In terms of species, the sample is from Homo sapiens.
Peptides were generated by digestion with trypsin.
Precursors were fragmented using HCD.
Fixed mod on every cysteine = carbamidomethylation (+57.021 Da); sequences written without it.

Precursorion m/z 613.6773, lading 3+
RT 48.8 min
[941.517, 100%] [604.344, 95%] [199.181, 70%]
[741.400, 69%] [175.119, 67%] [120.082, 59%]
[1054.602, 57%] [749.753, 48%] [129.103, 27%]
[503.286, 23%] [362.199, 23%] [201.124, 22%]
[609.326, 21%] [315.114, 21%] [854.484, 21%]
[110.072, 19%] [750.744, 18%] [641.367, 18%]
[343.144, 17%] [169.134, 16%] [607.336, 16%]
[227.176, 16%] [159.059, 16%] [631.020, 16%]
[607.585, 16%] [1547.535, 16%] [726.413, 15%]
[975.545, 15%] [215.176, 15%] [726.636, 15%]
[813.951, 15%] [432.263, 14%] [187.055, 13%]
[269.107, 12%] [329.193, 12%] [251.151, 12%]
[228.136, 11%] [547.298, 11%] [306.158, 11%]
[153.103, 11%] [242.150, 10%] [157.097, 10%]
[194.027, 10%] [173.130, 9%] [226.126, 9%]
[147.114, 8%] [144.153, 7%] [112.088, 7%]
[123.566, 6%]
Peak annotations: 175.119 [y1 +R], 432.263 [y4 +SGL], 604.344 [y6 +TA], 741.400 [y7 +H], 854.484 [y8 +L], 941.517 [y9 +S], 1054.602 [y10 +L], 641.367 [y12++ +NL], 227.176 [b2 +LL], 362.199 [y7-H2O++], 199.181 [a2], 173.130 [internal LS-CO], 201.124 [internal LS], 228.136 [internal NL], 251.151 [internal LH], 110.072 [Imm-H], 112.088 [Imm-R-NH3]
Assignment: LLSPM[Oxidation]NLLSLHTASGLR, firm
Mods: oxidation on M5 | Error: +0.9 ppm | Observed mass: 1838.010 Da